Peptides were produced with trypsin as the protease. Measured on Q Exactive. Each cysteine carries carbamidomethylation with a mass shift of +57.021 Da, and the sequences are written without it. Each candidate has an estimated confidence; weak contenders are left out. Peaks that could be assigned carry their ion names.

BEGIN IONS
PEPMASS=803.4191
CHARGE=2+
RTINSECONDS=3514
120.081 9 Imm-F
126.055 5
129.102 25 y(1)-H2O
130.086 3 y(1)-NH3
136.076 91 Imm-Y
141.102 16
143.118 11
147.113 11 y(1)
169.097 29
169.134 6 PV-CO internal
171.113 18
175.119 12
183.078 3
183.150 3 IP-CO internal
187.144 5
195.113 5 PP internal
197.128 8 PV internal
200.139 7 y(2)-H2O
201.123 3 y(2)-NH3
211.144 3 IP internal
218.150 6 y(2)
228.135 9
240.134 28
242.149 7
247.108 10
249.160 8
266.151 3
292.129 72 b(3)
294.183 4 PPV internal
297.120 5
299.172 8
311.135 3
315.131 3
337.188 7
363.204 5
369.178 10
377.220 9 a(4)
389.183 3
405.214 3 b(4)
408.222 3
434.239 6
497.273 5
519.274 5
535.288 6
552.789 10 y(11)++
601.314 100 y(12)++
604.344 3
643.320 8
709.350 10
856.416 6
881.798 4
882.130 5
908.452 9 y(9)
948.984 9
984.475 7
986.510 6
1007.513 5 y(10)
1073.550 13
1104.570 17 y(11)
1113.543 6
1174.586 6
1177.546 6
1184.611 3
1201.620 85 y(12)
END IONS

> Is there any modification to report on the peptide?
The answer is no.

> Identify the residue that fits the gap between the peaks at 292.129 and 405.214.
A gap of 113.085 fits leucine or isoleucine (L/I), residue mass 113.084.

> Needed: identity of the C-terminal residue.
It is lysine (K).

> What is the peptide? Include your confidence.
GAYIPPVGSAAEFQAK (firm, 99%)